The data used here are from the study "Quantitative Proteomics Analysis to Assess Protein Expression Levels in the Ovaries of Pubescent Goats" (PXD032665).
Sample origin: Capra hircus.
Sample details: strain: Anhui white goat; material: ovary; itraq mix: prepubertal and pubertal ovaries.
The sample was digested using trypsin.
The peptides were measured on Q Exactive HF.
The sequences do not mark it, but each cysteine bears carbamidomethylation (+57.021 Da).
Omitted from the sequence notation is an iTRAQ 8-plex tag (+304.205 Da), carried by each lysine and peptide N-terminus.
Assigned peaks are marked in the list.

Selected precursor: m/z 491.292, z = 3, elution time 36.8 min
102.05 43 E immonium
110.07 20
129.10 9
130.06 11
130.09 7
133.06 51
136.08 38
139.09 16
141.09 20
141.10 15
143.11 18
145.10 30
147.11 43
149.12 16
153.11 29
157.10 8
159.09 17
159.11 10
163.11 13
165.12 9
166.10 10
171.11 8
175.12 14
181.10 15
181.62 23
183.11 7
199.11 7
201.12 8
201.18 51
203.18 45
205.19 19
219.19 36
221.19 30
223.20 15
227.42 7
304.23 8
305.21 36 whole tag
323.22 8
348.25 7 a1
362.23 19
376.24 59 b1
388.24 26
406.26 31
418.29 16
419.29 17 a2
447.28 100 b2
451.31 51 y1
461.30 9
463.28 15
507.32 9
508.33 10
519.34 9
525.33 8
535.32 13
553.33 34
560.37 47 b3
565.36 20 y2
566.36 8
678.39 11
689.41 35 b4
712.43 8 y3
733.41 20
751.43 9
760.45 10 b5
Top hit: AAIEAFNK
Assignment confidence: confident, 99%
Other contenders: none close
Modified residues: only the fixed ones; Formula: C53[13C]14H110N16[15N]2O18; Matched intensity: 32%; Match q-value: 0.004; Stretches of unproven order: none